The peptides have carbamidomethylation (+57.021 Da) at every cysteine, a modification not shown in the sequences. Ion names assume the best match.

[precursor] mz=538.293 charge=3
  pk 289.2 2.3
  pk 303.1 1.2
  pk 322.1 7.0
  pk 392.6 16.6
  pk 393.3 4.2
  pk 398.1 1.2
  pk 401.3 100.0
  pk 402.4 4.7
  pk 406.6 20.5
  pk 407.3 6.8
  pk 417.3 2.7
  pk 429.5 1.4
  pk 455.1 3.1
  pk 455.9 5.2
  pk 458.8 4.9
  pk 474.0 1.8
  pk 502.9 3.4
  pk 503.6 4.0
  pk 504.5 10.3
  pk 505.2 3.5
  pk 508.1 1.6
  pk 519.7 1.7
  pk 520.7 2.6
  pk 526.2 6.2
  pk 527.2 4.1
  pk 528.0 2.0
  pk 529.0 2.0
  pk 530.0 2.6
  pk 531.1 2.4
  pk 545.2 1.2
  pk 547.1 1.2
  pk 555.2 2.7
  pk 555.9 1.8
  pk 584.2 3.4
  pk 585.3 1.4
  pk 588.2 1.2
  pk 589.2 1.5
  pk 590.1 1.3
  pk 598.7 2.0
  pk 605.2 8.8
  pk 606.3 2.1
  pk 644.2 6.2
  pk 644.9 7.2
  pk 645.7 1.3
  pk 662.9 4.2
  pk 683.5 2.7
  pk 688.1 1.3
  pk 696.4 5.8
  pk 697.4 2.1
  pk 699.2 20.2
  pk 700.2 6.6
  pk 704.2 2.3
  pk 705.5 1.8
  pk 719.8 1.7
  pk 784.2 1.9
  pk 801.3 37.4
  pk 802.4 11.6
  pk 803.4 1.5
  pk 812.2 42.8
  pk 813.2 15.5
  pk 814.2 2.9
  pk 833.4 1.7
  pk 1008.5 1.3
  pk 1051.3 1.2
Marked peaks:
mz,ion
289.2,y2 +NR
417.3,y3 +Q
605.2,y5 +TS
704.2,y6 +V
801.3,y7 +P
401.3,y7²⁺
699.2,b6
812.2,b7 +I
406.6,b7²⁺
455.1,b8²⁺ +P
504.5,b9²⁺ +V
555.2,b10²⁺ +T
662.9,b12²⁺ +SQ
392.6,y7-NH3²⁺ or y7-H2O²⁺
606.3,y5 iso1
700.2,b6 iso1
802.4,y7 iso1
813.2,b7 iso1
Assignment: DLKVNEIPVTSQNR
Est. probability: 99%
Competing matches: none close
Mods: none; Monoisotopic mass: 1611.8580 Da; Cleavages seen: 7 of 13

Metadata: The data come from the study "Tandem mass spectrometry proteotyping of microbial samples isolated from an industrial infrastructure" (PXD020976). Microbial isolates from water of two industrial radionuclide storage pools were cultured and identified by tandem mass spectrometry proteotyping (phylopeptidomics). Each isolate proteome was analysed to determine its taxonomy, with no experimental comparison between conditions. Digestion was done with trypsin. The mass spectrometer was LTQ Orbitrap. Fragment m/z values are accurate only to about 0.5.